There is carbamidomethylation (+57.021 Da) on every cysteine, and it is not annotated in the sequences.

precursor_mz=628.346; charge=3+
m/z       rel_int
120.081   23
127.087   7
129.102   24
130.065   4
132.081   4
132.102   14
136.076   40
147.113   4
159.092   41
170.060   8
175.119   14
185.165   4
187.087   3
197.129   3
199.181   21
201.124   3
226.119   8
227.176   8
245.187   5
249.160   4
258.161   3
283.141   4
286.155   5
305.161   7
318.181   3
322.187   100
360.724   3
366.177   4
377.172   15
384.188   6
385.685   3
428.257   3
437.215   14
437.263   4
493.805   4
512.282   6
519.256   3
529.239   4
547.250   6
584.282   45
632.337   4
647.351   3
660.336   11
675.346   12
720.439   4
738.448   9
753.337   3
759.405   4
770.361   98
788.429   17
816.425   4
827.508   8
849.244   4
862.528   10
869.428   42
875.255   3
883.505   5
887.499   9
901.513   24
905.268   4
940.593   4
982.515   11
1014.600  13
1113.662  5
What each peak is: 175.119 y1 +R, 322.187 y2 +F, 437.215 y3 +D, 584.282 y4 +F, 770.361 y5 +W, 385.685 y5^2+, 869.428 y6 +V, 982.515 y7 +L, 227.176 b2 +II, 738.448 b7, 901.513 b8 +Y, 1014.600 b9 +L, 1113.662 b10 +V, 305.161 y2-NH3, 753.337 y5-NH3, 377.172 y5-NH3^2+, 720.439 b7-H2O, 360.724 b7-H2O^2+, 883.505 b8-H2O, 199.181 a2, 226.119 int. PQ, 258.161 int. VW-CO, 283.141 int. PQG, 286.155 int. VW, 384.188 int. PQGT, 547.250 int. PQGTY, 660.336 int. PQGTYL, 120.081 imm F, 136.076 imm Y, 159.092 imm W
Best hit: IIKPQGTYLVWFDFR
Certainty: 99%
Formula: C93H135N21O21
Calculated mass: 1882.0141 Da
Matched intensity: 74%
Bond coverage: 9 of 14
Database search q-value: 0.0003
Neutral mass: 1882.016 Da
Order not shown by the fragments: K3-T7

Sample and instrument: Proteins were proteolysed with trypsin. Fragmentation: HCD; instrument: Orbitrap Exploris 480.